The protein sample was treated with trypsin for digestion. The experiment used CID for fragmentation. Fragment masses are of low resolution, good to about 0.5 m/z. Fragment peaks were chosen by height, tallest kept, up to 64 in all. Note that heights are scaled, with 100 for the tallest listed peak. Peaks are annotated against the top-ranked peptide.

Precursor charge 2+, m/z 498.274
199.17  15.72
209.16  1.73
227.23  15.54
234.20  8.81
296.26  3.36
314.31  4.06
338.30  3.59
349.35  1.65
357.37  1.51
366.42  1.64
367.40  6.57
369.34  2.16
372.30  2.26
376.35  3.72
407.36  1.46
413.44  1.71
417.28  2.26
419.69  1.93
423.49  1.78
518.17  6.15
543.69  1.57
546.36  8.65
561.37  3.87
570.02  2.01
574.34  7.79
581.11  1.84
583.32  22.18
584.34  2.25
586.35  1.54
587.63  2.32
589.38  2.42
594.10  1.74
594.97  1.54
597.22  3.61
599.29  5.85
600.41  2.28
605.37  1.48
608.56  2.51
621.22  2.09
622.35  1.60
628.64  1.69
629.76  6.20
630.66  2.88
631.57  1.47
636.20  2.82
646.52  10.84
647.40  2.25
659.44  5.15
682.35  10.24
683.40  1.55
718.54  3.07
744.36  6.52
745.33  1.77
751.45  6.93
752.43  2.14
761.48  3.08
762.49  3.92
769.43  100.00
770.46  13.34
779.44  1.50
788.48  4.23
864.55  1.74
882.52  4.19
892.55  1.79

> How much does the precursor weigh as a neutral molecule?
Multiplying (m/z − 1.00728) by 2 gives a neutral mass of 994.533 Da.

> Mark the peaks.
- a2, 199.17
- b2, 227.23
- y2, 234.20
- b3-H2O, 296.26
- b3, 314.31
- y5, 583.32
- y5 13C, 584.34
- b6, 647.40
- y6, 682.35
- y6 13C, 683.40
- b7-H2O, 744.36
- b7-H2O 13C, 745.33
- y7-H2O, 751.45
- b7, 762.49
- y7, 769.43
- y7 13C, 770.46
- y8, 882.52

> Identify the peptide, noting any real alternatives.
#1 LLSVSFDSK | confident, 99%

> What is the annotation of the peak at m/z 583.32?
m/z 583.32 is assigned as y5, that is, the last 5 residues (SFDSK), charge 1+.

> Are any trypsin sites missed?
Zero.